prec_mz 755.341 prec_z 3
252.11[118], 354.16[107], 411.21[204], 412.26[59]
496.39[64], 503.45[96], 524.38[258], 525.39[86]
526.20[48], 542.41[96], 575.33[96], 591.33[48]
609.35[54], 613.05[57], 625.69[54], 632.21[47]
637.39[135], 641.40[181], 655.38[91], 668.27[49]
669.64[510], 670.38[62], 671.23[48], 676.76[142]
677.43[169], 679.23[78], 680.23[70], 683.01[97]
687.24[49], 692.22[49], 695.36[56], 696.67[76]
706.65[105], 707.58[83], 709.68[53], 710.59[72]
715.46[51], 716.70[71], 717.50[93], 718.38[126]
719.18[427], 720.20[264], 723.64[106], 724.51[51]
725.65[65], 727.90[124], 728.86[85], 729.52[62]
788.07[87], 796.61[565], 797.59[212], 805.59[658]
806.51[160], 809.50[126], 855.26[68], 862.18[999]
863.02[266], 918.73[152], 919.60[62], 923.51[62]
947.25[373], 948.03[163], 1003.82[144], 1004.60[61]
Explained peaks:
mz,ion
354.16,b_3-H2O+
411.21,b_4-H2O+
412.26,b_4-H2O+ M+1
542.41,b_5+
575.33,y_5+
637.39,b_6-H2O+
641.40,y_10++
655.38,b_6+
669.64,y_17+++
676.76,y_11++
695.36,y_6-NH3+
719.18,b_12-H2O++
796.61,y_13-H2O++
805.59,y_13++
809.50,y_7+
862.18,y_14++
918.73,y_15++
923.51,y_8+
947.25,y_16++
1003.82,y_17++
Candidate: EELGLIEQAY[+79.9663]DNPHEALSR
Estimated confidence: secure
Mods: phosphorylation on Y10; Theoretical neutral mass: 2263.0158 Da; Backbone bonds with an ion: 10 of 18; Precursor neutral mass: 2263.001 Da

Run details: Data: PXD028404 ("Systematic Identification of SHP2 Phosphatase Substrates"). Species sampled: Homo sapiens. EGF-stimulated HEK293 cells; tryptic digestion; phosphopeptides enriched by PolyMAC after immunoprecipitation, or by PT66 pY antibody plus PolyMAC for global analysis; LC-MS/MS on LTQ Orbitrap Velos; Proteome Discoverer 2.2. Sample details: strain: HEK293 SHP2 knockout; material: cells; genotype: SHP2 C459S/D425A substrate-trapping mutant; treatment: EGF; extract: global, PT66 phosphotyrosine antibody and PolyMAC enrichment. Digestion protease: trypsin. Measured on LTQ Orbitrap Velos (CID). Fragment tolerance: 0.5 m/z.